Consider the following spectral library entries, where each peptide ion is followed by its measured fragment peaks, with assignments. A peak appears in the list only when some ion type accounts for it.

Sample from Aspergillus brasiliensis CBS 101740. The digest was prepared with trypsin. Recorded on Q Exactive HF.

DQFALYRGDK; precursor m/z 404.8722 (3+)
120.081 : 999 imm F | 86.097 : 796 imm L/I | 147.112 : 332 y1 | 411.723 : 290 y7(2+) | 136.076 : 242 imm Y |
84.081 : 234 imm K-NH3 | 129.102 : 232 y1-H2O | 638.324 : 220 y5 | 376.209 : 219 y6(2+) | 88.040 : 210 a1 |
244.091 : 152 b2 | 822.439 : 146 y7 | 751.406 : 145 y6 | 130.086 : 131 y1-NH3 | 319.664 : 124 y5(2+)
Estimated confidence: 0.99

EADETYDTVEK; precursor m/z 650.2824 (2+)
754.359 : 999 y6 | 173.091 : 991 a2 | 129.102 : 984 y1-H2O | 855.406 : 933 y7 | 245.076 : 850 int(DE) |
147.112 : 647 y1 | 298.101 : 574 b3-H2O | 217.081 : 509 int(DT) | 276.156 : 505 y2 | 591.294 : 504 y5 |
102.055 : 496 a1 | 476.272 : 478 y4 | 183.076 : 477 b2-H2O | 258.145 : 334 y2-H2O | 136.075 : 299 imm Y |
375.220 : 294 y3 | 130.087 : 256 y1-NH3
Estimated confidence: 0.99